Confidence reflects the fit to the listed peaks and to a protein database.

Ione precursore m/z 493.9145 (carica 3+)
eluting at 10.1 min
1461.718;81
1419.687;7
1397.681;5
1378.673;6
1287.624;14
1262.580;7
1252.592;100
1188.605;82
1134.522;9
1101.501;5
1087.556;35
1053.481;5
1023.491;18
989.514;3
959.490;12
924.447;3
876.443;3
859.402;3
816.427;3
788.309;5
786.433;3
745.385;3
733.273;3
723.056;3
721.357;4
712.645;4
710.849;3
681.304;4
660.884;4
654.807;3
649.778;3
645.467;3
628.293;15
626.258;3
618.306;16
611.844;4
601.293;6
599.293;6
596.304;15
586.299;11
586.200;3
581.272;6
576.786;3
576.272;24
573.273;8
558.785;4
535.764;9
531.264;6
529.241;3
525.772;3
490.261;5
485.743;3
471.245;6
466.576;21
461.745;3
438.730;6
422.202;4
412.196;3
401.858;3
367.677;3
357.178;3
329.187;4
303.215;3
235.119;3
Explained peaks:
y4 490.261
y7 876.443
y7++ 438.730
y8 1023.491
y9++ 576.272
y10 1252.592
b3 329.187
y5-H2O 601.293
y8-CH4SO 959.490
y9-NH3 1134.522
b9-H2O 1101.501
b11-H2O 1287.624
Peptide call: QVTQM[Oxidation]RTEESVR (90%)
Modified residues: oxidation on M5
Calculated monoisotopic mass: 1478.7147 Da
Intensity explained: 31%
Backbone bonds with an ion: 5 of 11
Measured neutral mass: 1478.722 Da

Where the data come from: The sample comes from Homo sapiens. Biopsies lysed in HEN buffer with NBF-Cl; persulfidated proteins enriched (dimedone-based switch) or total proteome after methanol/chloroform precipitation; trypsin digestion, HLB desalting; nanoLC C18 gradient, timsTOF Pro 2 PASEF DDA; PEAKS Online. The digesting enzyme was trypsin. Acquisition instrument: timsTOF Pro 2.